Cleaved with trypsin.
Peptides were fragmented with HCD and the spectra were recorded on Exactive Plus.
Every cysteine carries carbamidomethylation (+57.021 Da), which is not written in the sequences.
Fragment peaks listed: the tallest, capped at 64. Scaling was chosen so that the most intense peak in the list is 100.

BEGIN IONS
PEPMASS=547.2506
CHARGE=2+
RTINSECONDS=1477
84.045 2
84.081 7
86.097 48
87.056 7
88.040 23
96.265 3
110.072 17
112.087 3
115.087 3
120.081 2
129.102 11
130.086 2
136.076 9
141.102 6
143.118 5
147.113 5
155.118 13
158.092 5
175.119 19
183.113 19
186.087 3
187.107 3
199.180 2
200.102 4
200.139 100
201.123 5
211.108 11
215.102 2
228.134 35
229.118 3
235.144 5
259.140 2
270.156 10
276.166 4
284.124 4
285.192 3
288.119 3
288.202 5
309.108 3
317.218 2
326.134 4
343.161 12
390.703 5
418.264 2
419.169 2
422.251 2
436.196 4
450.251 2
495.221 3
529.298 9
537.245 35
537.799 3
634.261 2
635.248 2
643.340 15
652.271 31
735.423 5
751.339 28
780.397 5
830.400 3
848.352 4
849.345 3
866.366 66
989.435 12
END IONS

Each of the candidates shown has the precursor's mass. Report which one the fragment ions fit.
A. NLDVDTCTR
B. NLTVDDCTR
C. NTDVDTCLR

Final answer: A, NLDVDTCTR. The matched b and y ions number 9 for A, 5 for B and 2 for C.

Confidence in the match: high, 99%
Fragment assignments:
mz,ion
86.097,imm L/I
87.056,a1
88.040,imm D
112.087,imm R-NH3
158.092,y1-NH3
175.119,y1
187.107,internal DV-CO
200.139,a2
201.123,internal LD-CO
211.108,b2-NH3
215.102,internal DV
228.134,b2
229.118,internal LD
259.140,y2-NH3
276.166,y2
326.134,b3-NH3
343.161,b3
419.169,y3-NH3
436.196,y3
537.245,y4
634.261,y5-H2O
635.248,y5-NH3
652.271,y5
751.339,y6
848.352,y7-H2O
849.345,y7-NH3
866.366,y7